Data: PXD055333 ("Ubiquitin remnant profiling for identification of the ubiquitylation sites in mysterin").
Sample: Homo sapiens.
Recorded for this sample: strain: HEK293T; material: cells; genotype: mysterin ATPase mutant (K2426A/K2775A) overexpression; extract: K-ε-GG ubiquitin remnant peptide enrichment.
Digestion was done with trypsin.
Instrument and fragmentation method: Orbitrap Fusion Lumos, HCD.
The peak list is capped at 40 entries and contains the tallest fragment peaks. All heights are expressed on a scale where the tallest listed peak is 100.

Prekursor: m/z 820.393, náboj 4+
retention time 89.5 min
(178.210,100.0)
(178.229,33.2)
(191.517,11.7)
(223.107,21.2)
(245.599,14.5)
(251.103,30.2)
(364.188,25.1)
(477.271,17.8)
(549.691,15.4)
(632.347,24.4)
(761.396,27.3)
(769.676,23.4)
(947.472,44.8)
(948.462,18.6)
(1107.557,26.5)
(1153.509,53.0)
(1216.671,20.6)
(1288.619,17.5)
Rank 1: SYILTQGPLPNTC[Carbamidomethyl]GHFWEMVWEQK[GG]SR (probable)
Backbone bonds with an ion: 7 of 25; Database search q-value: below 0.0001; Source protein: Tyrosine-protein phosphatase non-receptor type 1 (PTPN1, P18031); Measured neutral mass: 3277.543 Da; Residues the ladder does not order: S1-Y2, T5-L9, P10-V20, Q23-R26
Ion assignments: 1153.509 y17(2+), 947.472 y6, 251.103 b2, 761.396 y5, 364.188 b3, 632.347 y4, 223.107 a2, 477.271 b4, 1288.619 y9-H2O